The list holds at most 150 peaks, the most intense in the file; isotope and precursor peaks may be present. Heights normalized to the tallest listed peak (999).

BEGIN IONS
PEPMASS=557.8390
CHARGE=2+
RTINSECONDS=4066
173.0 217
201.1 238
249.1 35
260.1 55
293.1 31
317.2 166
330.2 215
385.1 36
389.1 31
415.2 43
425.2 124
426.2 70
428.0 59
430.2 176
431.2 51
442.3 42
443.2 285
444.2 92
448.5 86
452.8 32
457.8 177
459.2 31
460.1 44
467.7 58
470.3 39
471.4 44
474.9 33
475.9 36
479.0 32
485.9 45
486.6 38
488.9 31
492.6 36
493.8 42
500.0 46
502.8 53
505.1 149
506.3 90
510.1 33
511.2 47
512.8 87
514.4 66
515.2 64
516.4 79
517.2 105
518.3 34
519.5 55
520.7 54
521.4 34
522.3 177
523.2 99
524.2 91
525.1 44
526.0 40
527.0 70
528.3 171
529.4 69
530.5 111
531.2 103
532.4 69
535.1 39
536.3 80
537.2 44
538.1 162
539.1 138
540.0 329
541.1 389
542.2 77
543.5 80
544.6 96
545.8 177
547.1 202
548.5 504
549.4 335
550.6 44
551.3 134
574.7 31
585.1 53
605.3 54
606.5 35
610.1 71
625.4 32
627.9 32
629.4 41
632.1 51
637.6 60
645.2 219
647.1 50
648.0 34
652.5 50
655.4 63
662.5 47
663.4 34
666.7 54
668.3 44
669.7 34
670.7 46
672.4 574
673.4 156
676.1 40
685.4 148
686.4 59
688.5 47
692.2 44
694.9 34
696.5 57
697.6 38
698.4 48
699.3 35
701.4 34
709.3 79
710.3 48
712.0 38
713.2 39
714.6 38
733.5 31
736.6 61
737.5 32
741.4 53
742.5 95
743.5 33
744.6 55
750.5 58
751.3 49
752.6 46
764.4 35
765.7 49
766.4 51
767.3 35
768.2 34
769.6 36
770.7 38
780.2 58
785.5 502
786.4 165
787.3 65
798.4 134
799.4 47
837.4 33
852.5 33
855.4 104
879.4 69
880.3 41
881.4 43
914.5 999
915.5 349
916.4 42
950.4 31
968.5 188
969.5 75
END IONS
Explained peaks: 173.0: a2; 201.1: b2; 260.1: y2; 317.2: y3; 330.2: b3; 415.2: a4; 425.2: b4-H2O; 430.2: y4; 431.2: y4 13C; 443.2: b4; 444.2: b4 13C; 457.8: y8²⁺; 528.3: a5; 548.5: prec-H2O²⁺; 655.4: y6-NH3; 672.4: y6; 673.4: y6 13C; 685.4: b6; 686.4: b6 13C; 785.5: y7; 786.4: y7 13C; 798.4: b7; 799.4: b7 13C; 837.4: b8-H2O; 855.4: b8; 914.5: y8; 915.5: y8 13C; 968.5: b9; 969.5: b9 13C
Possible peptides:
1. SLELIELGLK: almost certain
Matched intensity: 43%
Bond coverage: 7 of 9
Precursor neutral mass: 1113.663 Da
Residues whose order the peaks leave open: S1-L2, I5-E6

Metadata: Protease: trypsin. Tandem mass spectra were obtained by CID. Low-resolution MS/MS; allow 0.5 m/z on fragment masses.